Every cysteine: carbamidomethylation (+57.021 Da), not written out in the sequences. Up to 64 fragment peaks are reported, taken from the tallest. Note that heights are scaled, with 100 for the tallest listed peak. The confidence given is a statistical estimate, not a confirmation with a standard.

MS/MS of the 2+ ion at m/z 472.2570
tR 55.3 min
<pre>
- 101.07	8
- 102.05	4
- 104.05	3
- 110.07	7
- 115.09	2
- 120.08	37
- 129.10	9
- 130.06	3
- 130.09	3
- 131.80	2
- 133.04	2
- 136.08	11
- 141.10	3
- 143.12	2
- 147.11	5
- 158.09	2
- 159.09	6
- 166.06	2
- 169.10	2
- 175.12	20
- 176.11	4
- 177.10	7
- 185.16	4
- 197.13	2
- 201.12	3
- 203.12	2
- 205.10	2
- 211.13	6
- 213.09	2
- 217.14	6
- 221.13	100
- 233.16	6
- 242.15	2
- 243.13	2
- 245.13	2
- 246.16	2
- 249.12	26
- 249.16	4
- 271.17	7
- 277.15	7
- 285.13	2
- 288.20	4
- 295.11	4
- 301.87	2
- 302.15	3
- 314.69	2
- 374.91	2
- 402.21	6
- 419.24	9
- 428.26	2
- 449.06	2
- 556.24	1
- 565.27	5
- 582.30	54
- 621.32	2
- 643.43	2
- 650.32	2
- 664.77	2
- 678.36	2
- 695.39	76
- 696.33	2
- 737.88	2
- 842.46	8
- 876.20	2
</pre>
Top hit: TFIYMLR (confidence 99%)
Formula: C45H70N10O10S | Precursor mass error: -0.3 ppm | From protein: Bifunctional epoxide hydrolase 2-like (LOC116301187, A0A6P8IH33) | Position in protein: 399-405 | Order not fixed by the main ion series: none
Assigned peaks: 175.12: y(1); 288.20: y(2); 419.24: y(3); 582.30: y(4); 695.39: y(5); 842.46: y(6); 249.12: b(2); 158.09: y(1)-NH3; 271.17: y(2)-NH3; 402.21: y(3)-NH3; 565.27: y(4)-NH3; 678.36: y(5)-NH3; 221.13: a(2); 217.14: internal ML-CO; 245.13: internal ML; 249.16: internal IY-CO; 277.15: internal IY; 295.11: internal YM; 104.05: immonium M; 120.08: immonium F; 136.08: immonium Y

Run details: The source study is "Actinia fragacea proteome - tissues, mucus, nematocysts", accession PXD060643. Sample species: Actinia fragacea. The enzyme used for digestion was trypsin. The peptides were measured on Q Exactive HF.